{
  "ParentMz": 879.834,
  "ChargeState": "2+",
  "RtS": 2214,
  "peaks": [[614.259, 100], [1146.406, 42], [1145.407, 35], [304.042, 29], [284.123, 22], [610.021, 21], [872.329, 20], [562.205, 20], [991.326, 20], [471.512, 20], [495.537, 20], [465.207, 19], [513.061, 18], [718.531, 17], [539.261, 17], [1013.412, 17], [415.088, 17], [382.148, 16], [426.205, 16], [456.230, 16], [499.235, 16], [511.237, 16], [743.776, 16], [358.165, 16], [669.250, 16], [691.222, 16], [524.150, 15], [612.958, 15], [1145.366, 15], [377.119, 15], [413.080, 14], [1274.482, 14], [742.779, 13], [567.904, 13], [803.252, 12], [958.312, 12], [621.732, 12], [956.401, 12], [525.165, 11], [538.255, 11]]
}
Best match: DAAPAGMPGGMGGM[+15.9949]GGM[+15.9949]DF
ID confidence: fairly confident
Calculated mass: 1757.6517 Da
Intensity explained: 35%
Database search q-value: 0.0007
Observed mass: 1757.653 Da
Residues whose order the peaks leave open: D1-A5, G6-M7, P8-G9, G10-M11, G13-G15, G16-F19
Peak assignments: 991.33 y10 | 1145.41 y12 | 426.21 b5 | 614.26 b7 | 956.40 b11 | 1013.41 b12 | 1274.48 b15 | 465.21 b6-H2O | 1146.41 y12 iso1

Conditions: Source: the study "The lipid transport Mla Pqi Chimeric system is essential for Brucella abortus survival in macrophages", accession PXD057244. The sample was obtained from Brucella abortus. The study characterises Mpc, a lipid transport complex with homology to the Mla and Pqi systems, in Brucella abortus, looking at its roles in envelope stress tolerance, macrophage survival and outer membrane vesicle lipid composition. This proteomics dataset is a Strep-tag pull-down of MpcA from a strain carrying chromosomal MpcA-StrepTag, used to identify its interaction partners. Sample conditions: material: cell lysate; extract: Strep-tag affinity pull-down of MpcA (MagStrep XT beads). enzyme=trypsin. Spectrometer: timsTOF Pro.